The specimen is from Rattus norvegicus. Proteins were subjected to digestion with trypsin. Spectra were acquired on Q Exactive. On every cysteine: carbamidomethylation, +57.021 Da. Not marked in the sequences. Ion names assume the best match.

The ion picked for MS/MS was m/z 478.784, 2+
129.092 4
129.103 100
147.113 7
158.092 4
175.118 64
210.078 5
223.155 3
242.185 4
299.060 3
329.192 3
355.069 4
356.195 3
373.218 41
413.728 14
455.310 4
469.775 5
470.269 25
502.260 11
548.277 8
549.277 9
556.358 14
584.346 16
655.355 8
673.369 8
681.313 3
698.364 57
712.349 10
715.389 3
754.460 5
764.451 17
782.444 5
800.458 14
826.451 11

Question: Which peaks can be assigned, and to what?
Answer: 175.12 y1, 373.22 y3, 502.26 y4, 715.39 y6, 242.19 b2, 455.31 b4, 584.35 b5, 782.44 b7, 158.09 y1-NH3, 356.20 y3-NH3, 698.36 y6-NH3, 826.45 y7-NH3, 413.73 y7-NH3++, 764.45 b7-H2O, 556.36 a5, 469.78 p-H2O++, 470.27 p-NH3++

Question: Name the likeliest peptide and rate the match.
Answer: LKGREPTR [high]

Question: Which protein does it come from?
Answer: Desmin (Des, P48675), residues 142 to 149.

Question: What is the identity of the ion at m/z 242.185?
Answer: m/z 242.185 is b2: the first 2 residues (LK), charge 1+.

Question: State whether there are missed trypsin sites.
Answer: Yes, 2; the enzyme did not cut after K2 and R4.